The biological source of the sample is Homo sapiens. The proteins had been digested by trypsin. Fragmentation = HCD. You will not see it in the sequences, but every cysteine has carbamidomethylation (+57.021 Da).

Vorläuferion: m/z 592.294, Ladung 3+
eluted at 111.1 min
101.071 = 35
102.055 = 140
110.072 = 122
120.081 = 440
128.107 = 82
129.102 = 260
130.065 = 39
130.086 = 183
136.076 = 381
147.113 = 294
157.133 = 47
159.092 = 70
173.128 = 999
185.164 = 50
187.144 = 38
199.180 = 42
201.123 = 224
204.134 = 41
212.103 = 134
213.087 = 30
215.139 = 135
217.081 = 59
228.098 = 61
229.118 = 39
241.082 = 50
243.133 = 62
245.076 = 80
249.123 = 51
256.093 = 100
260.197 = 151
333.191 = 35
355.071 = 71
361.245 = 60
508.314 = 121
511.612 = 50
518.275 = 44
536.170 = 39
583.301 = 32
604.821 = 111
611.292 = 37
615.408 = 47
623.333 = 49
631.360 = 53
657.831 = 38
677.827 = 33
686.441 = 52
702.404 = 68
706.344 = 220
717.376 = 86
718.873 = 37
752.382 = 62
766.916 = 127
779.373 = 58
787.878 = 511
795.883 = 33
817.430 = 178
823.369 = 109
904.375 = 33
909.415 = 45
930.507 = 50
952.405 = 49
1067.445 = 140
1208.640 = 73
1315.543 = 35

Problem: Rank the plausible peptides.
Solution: {"SIYGSRFPDEN(deam)FTLK": "almost certain"}

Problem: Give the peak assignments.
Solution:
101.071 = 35 ?
102.055 = 140 immonium E
110.072 = 122 ?
120.081 = 440 immonium F
128.107 = 82 ?
129.102 = 260 y1-H2O
130.065 = 39 ?
130.086 = 183 y1-NH3
136.076 = 381 immonium Y
147.113 = 294 y1
157.133 = 47 ?
159.092 = 70 ?
173.128 = 999 a2
185.164 = 50 ?
187.144 = 38 internal TL-CO
199.180 = 42 ?
201.123 = 224 b2
204.134 = 41 ?
212.103 = 134 ?
213.087 = 30 internal PD
215.139 = 135 internal TL
217.081 = 59 internal DE-CO
228.098 = 61 ?
229.118 = 39 ?
241.082 = 50 ?
243.133 = 62 ?
245.076 = 80 internal DE
249.123 = 51 internal FT
256.093 = 100 ?
260.197 = 151 y2
333.191 = 35 ?
355.071 = 71 ?
361.245 = 60 y3
508.314 = 121 y4
511.612 = 50 ?
518.275 = 44 ?
536.170 = 39 ?
583.301 = 32 ?
604.821 = 111 ?
611.292 = 37 ?
615.408 = 47 ?
623.333 = 49 ?
631.360 = 53 ?
657.831 = 38 ?
677.827 = 33 ?
686.441 = 52 ?
702.404 = 68 ?
706.344 = 220 y12²⁺
717.376 = 86 ?
718.873 = 37 ?
752.382 = 62 y6
766.916 = 127 ?
779.373 = 58 ?
787.878 = 511 y13²⁺
795.883 = 33 ?
817.430 = 178 ?
823.369 = 109 ?
904.375 = 33 ?
909.415 = 45 ?
930.507 = 50 ?
952.405 = 49 ?
1067.445 = 140 ?
1208.640 = 73 ?
1315.543 = 35 ?

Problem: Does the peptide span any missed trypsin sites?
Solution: n = 1; after R6.

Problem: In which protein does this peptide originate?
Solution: Peptidyl-prolyl cis-trans isomerase F, mitochondrial (PPIF, P30405), residues 119 to 133.

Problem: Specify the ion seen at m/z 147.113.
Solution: What appears at m/z 147.113 is y1, namely the last residue (K), charge 1+.

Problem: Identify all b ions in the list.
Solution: b2.